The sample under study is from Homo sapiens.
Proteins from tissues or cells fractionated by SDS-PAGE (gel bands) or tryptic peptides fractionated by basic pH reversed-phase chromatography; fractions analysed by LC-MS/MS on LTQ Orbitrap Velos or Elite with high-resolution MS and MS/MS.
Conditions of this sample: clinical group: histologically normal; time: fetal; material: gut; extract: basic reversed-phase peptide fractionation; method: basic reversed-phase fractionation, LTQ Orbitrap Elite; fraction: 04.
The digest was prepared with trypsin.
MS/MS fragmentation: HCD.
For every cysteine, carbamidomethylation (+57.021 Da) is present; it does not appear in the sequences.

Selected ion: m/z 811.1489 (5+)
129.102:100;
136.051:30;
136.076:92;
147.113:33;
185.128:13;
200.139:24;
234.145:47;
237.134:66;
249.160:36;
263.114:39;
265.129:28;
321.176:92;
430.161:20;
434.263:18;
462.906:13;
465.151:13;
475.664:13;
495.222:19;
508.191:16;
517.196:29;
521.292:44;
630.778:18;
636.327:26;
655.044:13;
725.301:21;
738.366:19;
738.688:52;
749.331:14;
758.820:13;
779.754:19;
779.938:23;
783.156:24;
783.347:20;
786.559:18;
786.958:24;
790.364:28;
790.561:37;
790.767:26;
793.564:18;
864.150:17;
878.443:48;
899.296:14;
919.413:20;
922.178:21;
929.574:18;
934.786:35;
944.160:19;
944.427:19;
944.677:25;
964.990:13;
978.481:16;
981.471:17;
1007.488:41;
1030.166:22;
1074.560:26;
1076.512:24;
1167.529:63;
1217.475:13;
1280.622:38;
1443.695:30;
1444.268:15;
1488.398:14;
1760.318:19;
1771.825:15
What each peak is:
ion	m/z
y1	147.113
y2	234.145
y3	321.176
y4	434.263
y5	521.292
y6	636.327
y15^2	878.443
y19^3	738.366
y1-18	129.102
y9-18^2	495.222
immonium Y	136.076
Putative peptide: [Acetyl]-VHTECCHGDLLECADDRADLAKYICENQDSISSK (low)
Precursor neutral mass: 4050.708 Da